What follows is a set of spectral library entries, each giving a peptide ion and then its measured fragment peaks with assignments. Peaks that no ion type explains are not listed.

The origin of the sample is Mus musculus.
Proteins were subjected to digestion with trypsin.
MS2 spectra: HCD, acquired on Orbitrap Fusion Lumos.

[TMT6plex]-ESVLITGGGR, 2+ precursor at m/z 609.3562
230.170 100 "whole tag";
658.398 93 "b4+";
859.500 57 "y9+";
545.314 54 "b3+";
771.481 34 "b5+";
446.245 26 "b2+";
359.213 25 "b1+";
175.119 19 "y1+";
331.218 17 "a1+";
673.399 17 "y7+";
560.316 16 "y6+";
158.092 15 "y1-NH3+";
329.157 15 "y4-NH3+";
517.319 15 "a3+";
430.205 14 "y5-NH3+";
772.467 13 "y8+";
600.351 12 "precursor-H2O++";
447.231 11 "y5+";
872.529 10 "b6+";
272.135 9 "y3-NH3+";
842.481 8 "y9-NH3+";
346.183 8 "y4+";
630.402 8 "a4+";
215.114 7 "y2-NH3+";
527.303 7 "b3-H2O+";
418.250 7 "a2+";
986.574 6 "b8+";
743.488 6 "a5+";
273.120 6 "int(TGGG)";
929.552 4 "b7+"
Conf.: almost certain

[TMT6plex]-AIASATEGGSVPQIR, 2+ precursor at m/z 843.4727
1272.654 100 "y13+";
301.207 93 "b1+";
230.170 63 "whole tag";
1385.738 59 "y14+";
1201.616 59 "y12+";
414.291 58 "b2+";
813.458 56 "y8+";
1074.562 49 "b10+";
496.288 48 "y4-NH3+";
485.329 44 "b3+";
273.212 41 "a1+";
513.315 38 "y4+";
226.118 33 "int(PQ)";
1043.548 32 "y10+";
572.361 32 "b4+";
1114.585 31 "y11+";
1056.552 28 "b10-H2O+";
175.119 28 "y1+";
386.296 25 "a2+";
643.398 24 "b5+";
1173.631 23 "b11+";
1155.620 23 "b11-H2O+";
873.487 20 "b7+";
744.445 20 "b6+";
987.530 20 "b9+";
834.468 18 "precursor-H2O++";
942.499 17 "y9+";
1046.567 15 "a10+";
339.203 10 "int(PQI)";
930.509 9 "b8+";
1145.637 9 "a11+";
1254.643 8 "y13-H2O+";
756.436 8 "y7+";
271.176 7 "y2-NH3+";
625.388 7 "b5-H2O+";
615.402 7 "a5+";
457.334 6 "a3+";
288.203 6 "y2+";
544.366 6 "a4+";
855.477 6 "b7-H2O+";
612.383 6 "y5+";
1183.606 6 "y12-H2O+";
198.124 5 "int(PQ-CO)";
726.435 4 "b6-H2O+";
1367.724 4 "y14-H2O+";
158.092 4 "y1-NH3+";
554.350 4 "b4-H2O+";
845.493 4 "a7+"
Conf.: almost certain